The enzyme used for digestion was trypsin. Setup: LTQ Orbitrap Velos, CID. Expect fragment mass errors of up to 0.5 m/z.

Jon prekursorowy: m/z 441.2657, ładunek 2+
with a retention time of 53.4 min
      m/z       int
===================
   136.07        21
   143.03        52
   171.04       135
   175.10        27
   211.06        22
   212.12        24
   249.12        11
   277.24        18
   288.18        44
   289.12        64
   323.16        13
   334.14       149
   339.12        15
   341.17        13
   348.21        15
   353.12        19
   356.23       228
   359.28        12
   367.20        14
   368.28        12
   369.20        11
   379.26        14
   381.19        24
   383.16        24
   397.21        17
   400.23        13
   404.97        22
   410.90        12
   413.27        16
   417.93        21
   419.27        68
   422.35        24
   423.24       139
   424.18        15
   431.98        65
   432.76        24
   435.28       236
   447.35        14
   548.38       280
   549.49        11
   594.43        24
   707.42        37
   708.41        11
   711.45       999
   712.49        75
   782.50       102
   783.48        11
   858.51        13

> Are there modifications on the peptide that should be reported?
No, none.

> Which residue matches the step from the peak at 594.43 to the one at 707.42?
The spacing comes out at 112.99. That corresponds to leucine or isoleucine (L/I), residue mass 113.08.

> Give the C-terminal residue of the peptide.
The residue is arginine (R).

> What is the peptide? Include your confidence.
VAYLFIR
How sure: 0.99
Alternatives: none in contention

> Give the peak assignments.
136.07: immonium Y; 143.03: a2; 171.04: b2; 175.10: y1; 288.18: y2; 334.14: b3; 356.23: y5²⁺; 419.27: a4; 435.28: y3; 548.38: y4; 549.49: y4 iso1; 594.43: b5; 707.42: b6; 708.41: b6 iso1; 711.45: y5; 712.49: y5 iso1; 782.50: y6; 783.48: y6 iso1

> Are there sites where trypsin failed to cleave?
Zero missed sites.

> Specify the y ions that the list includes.
y1, y2, y3, y4, y5 and y6.